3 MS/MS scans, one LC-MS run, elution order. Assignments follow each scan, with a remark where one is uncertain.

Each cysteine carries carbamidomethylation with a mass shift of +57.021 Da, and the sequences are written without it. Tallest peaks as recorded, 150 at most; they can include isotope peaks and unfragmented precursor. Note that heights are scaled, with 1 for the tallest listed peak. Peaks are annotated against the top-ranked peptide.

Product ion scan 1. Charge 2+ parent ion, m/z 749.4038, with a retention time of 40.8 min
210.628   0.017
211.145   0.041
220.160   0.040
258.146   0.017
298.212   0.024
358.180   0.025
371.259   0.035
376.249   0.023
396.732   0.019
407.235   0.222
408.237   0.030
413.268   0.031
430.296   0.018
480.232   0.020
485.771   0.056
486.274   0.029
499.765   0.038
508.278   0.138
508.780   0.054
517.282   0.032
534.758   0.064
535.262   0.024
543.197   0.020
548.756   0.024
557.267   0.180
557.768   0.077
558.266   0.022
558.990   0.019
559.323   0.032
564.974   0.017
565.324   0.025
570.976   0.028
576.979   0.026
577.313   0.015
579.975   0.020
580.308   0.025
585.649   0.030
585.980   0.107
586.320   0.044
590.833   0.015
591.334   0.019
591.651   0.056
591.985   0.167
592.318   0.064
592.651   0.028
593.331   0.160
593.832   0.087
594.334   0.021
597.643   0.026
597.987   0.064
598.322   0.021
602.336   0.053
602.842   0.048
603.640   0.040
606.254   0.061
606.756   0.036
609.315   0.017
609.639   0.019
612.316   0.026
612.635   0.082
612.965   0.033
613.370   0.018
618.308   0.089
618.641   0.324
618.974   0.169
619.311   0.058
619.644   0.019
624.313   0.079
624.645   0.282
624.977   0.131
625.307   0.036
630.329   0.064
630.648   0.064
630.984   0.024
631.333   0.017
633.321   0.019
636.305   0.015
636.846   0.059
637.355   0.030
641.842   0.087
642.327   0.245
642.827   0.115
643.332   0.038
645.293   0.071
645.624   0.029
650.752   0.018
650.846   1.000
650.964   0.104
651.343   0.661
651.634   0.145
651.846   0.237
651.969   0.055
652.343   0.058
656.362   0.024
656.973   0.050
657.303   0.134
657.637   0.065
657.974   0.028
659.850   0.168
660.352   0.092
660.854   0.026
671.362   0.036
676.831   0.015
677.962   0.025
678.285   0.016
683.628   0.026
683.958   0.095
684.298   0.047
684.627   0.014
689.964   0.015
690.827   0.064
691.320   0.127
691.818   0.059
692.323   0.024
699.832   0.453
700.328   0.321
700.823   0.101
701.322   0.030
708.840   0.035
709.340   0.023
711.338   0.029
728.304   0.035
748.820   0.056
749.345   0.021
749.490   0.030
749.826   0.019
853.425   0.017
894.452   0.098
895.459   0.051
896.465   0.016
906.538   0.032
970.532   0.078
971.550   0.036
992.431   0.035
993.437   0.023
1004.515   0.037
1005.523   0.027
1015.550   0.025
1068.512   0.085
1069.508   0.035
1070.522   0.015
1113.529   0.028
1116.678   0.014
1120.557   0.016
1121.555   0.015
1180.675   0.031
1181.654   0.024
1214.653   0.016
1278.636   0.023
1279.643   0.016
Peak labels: none made
Top candidate: none found

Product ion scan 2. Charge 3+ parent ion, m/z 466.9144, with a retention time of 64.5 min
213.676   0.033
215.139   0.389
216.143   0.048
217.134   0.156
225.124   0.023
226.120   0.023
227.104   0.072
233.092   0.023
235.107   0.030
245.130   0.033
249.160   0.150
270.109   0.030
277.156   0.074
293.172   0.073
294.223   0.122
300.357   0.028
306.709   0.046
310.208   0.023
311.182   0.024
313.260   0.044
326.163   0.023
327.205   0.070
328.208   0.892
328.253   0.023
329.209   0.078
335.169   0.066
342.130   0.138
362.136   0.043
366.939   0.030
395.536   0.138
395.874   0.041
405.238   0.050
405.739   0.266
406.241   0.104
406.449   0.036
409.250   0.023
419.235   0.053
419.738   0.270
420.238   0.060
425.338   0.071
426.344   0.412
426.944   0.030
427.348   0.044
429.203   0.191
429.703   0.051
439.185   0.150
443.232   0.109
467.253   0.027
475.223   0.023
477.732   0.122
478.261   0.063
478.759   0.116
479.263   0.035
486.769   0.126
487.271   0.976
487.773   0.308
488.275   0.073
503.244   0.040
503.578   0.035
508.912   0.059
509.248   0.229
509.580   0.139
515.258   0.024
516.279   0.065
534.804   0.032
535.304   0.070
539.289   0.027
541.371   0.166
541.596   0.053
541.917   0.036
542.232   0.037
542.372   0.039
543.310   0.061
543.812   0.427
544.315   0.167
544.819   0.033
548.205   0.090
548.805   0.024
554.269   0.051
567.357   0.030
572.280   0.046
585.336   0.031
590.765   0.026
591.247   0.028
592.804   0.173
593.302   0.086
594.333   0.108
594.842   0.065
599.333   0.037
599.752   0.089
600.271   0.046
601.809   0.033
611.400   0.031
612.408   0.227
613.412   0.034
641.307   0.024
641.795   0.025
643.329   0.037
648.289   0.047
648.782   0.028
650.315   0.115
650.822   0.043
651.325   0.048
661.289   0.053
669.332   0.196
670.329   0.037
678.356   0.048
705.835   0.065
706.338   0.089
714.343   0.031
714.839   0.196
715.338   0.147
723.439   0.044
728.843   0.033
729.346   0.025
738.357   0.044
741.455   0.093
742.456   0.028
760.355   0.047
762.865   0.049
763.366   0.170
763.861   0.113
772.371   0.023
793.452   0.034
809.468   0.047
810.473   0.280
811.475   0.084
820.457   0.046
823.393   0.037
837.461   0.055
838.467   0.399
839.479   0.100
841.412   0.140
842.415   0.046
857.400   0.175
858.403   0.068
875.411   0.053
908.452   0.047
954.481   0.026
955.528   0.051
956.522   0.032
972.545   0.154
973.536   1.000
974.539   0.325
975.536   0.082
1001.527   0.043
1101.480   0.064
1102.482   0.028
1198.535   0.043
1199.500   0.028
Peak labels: 313.260 = y2 +R[Label:13C(6)]K[Label:2H(4)], 426.344 = y3 +L, 213.676 = y3(2+), 541.371 = y4 +D, 612.408 = y5 +A, 306.709 = y5(2+), 741.455 = y6 +E, 908.452 = y7 +S[Phospho], 592.804 = y9(2+) +IY, 395.536 = y9(3+), 643.329 = y10(2+) +T, 215.139 = b2 +LT, 723.439 = y6-H2O, 810.473 = y7-H3PO4, 405.739 = y7-H3PO4(2+), 973.536 = y8-H3PO4, 487.271 = y8-H3PO4(2+), 543.812 = y9-H3PO4(2+), 594.333 = y10-H3PO4(2+), 875.411 = b8-H3PO4, 429.203 = internal EADL, 216.143 = b2+i, 395.874 = y9(3+)+i, 406.241 = y7-H3PO4(2+)+i, 427.348 = y3+i, 487.773 = y8-H3PO4(2+)+i, 488.275 = y8-H3PO4(2+)+2i, 544.315 = y9-H3PO4(2+)+i, 544.819 = y9-H3PO4(2+)+2i, 593.302 = y9(2+)+i, 613.412 = y5+i, 742.456 = y6+i, 811.475 = y7-H3PO4+i, 974.539 = y8-H3PO4+i, 975.536 = y8-H3PO4+2i
Top candidate: LTIYS[Phospho]EADLR[Label:13C(6)]K[Label:2H(4)]
Certainty: 99%
Calculated monoisotopic mass: 1397.7201 Da
Taxon: Homo sapiens

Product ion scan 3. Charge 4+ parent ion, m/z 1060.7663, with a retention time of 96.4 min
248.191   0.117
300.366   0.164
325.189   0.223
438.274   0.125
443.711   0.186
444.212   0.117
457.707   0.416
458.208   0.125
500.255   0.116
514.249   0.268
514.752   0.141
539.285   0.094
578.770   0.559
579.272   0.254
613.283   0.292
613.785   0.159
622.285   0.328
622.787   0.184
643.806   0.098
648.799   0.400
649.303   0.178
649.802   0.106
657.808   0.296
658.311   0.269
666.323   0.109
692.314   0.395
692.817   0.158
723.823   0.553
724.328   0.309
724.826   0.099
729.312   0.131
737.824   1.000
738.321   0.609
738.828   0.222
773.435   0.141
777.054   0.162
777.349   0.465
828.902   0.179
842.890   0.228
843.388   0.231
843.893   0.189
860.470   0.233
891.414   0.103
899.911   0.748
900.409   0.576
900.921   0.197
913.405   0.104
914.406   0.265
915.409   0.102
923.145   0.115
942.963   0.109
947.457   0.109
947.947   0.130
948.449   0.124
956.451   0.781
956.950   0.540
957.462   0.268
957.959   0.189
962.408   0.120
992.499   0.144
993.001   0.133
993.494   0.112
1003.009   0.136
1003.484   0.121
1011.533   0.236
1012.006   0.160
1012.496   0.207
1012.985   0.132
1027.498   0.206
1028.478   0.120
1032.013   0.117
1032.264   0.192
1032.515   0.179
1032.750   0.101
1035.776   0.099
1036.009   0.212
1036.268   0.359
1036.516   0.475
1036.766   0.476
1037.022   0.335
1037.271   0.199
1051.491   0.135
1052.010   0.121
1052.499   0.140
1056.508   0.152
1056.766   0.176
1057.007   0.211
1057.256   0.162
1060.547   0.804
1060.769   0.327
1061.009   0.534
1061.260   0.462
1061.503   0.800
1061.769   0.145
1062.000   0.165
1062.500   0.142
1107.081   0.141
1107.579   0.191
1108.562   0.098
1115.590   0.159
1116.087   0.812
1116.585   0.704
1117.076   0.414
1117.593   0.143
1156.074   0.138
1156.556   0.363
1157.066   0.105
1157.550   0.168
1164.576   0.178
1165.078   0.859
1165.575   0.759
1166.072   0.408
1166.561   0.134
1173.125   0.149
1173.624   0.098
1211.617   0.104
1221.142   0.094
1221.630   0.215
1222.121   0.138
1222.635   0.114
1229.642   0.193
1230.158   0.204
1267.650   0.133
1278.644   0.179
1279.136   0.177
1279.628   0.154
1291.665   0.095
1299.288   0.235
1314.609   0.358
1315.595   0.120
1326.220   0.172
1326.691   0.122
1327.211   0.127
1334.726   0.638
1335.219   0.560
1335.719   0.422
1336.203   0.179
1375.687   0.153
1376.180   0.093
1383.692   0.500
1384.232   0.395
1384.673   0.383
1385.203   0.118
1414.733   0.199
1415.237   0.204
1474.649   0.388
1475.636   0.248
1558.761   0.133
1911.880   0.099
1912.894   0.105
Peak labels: 248.191 = y2 +PK[Label:2H(4)], 773.435 = y6, 860.470 = y7 +S, 325.189 = y8(3+) +L, 1267.650 = y10 +MY, 1165.078 = y20(2+), 777.054 = y20(3+), 1221.630 = y21(2+) +L, 1278.644 = y22(2+) +N, 1383.692 = y24(2+) +PL, 1375.687 = y36(3+), 1032.013 = y36(4+), 777.349 = b7, 914.406 = b8 +H, 457.707 = b8(2+), 1027.498 = b9 +L, 514.249 = b9(2+), 578.770 = b10(2+) +E, 622.285 = b11(2+) +S, 1314.609 = b12 +A, 657.808 = b12(2+), 1474.649 = b13 +C, 737.824 = b13(2+), 842.890 = b15(2+) +PL, 899.911 = b16(2+) +N, 1911.880 = b17 +L, 956.451 = b17(2+), 1156.556 = b31(3+), 1051.491 = y18-NH3(2+), 1116.087 = y20-H3PO4(2+), 1156.074 = y20-H2O(2+), 1229.642 = y22-H3PO4(2+), 1326.691 = y23-NH3(2+), 1334.726 = y24-H3PO4(2+), 1414.733 = y25-H3PO4(2+), 613.283 = b11-H2O(2+), 648.799 = b12-H2O(2+), 729.312 = b13-NH3(2+), 891.414 = b16-NH3(2+), 947.457 = b17-H2O(2+), 1036.268 = parent-H3PO4(4+), 1056.508 = parent-NH3(4+), 1060.769 = parent(4+), 438.274 = internal PLNL, 458.208 = b8(2+)+i, 514.752 = b9(2+)+i, 579.272 = b10(2+)+i, 613.785 = b11-H2O(2+)+i, 622.787 = b11(2+)+i, 649.303 = b12-H2O(2+)+i, 649.802 = b12-H2O(2+)+2i, 658.311 = b12(2+)+i, 738.321 = b13(2+)+i, 738.828 = b13(2+)+2i, 843.388 = b15(2+)+i, 843.893 = b15(2+)+2i, 900.409 = b16(2+)+i, 915.409 = b8+i, 956.950 = b17(2+)+i, 1032.264 = y36(4+)+i, 1032.515 = y36(4+)+2i, 1036.516 = parent-H3PO4(4+)+i, 1036.766 = parent-H3PO4(4+)+2i, 1037.022 = parent-H3PO4(4+)+3i, 1056.766 = parent-NH3(4+)+i, 1116.585 = y20-H3PO4(2+)+i, 1165.575 = y20(2+)+i, 1166.072 = y20(2+)+2i, 1222.121 = y21(2+)+i, 1279.136 = y22(2+)+i, 1279.628 = y22(2+)+2i, 1335.219 = y24-H3PO4(2+)+i, 1335.719 = y24-H3PO4(2+)+2i, 1415.237 = y25-H3PO4(2+)+i, 1912.894 = b17+i
Top candidate: DR[Label:13C(6)]EGPTDHLESACPLNLPLQNNHTAADMYLSPVR[Label:13C(6)]S[Phospho]PK[Label:2H(4)]
Certainty: 85%
Also possible: DR[Label:13C(6)]EGPTDHLESACPLNLPLQNNHTAADMYLS[Phospho]PVR[Label:13C(6)]SPK[Label:2H(4)] (5%)
Calculated monoisotopic mass: 4239.0219 Da
Taxon: Homo sapiens

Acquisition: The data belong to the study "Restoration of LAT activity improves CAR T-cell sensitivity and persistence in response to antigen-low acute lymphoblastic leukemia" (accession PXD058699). The sample analysed here came from Homo sapiens. The study asks why CD22BBz CAR T-cells respond poorly to antigen-low leukemia, using SILAC phosphoproteomics. CD22BBz CAR Jurkat cells were co-incubated for 15 minutes with NALM6 cells expressing wild-type or low CD22. Heavy and light CAR-Jurkat cells were mixed per replicate, with label-flip in two of four replicates. Conditions of this sample: strain: Jurkat (CD22BBz CAR clone) co-incubated with NALM6; material: cells; time: 15 min co-incubation; extract: phosphopeptides (TiO2 and Fe-NTA enrichment); fraction: high pH fraction 6. Proteolysis was carried out with trypsin. Fragment spectra were generated by HCD and measured on Q Exactive HF-X.